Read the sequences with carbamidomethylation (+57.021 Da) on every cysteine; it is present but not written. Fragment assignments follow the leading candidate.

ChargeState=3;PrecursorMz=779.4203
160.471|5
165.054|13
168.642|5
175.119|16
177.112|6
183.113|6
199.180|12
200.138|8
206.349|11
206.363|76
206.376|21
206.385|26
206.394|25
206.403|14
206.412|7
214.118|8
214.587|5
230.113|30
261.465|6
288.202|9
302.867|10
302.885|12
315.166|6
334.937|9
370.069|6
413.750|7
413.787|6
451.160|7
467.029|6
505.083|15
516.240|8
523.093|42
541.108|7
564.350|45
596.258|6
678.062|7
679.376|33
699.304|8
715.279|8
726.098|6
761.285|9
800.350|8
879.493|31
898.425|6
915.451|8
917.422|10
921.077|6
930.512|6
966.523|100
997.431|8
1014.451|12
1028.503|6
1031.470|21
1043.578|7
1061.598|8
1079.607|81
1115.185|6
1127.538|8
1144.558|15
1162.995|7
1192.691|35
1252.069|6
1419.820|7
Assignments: [(966.523, "y8"), (1079.607, "y9"), (564.350, "y4"), (1192.691, "y10"), (679.376, "y5"), (879.493, "y7"), (230.113, "b2"), (1031.470, "b10"), (175.119, "y1"), (1144.558, "b11"), (1014.451, "b10-NH3"), (917.422, "b9"), (288.202, "y2"), (800.350, "b8-H2O"), (214.118, "internal VN"), (1127.538, "b11-NH3"), (699.304, "b7-H2O"), (1061.598, "y9-H2O"), (1419.820, "y12"), (315.166, "internal TVN")]
Proposed sequence: TQTGNNTTVNIIISTVDYLLR
Match confidence: high, 99%
Other contenders: none
Modified residues: none; Formula: C101H170N28O35; Matched intensity: 50%; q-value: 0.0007; Source protein: Ryanodine receptor 2 (Ryr2, E9Q401); Location: 3859-3879; Precursor neutral mass: 2335.239 Da

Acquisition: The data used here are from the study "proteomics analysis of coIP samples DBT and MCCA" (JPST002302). The sample analysed here came from Mus musculus. Sample details: genotype: wild type; treatment: IgG control pull-down. Digestion was done with trypsin. Instrument and fragmentation method: Q Exactive, HCD.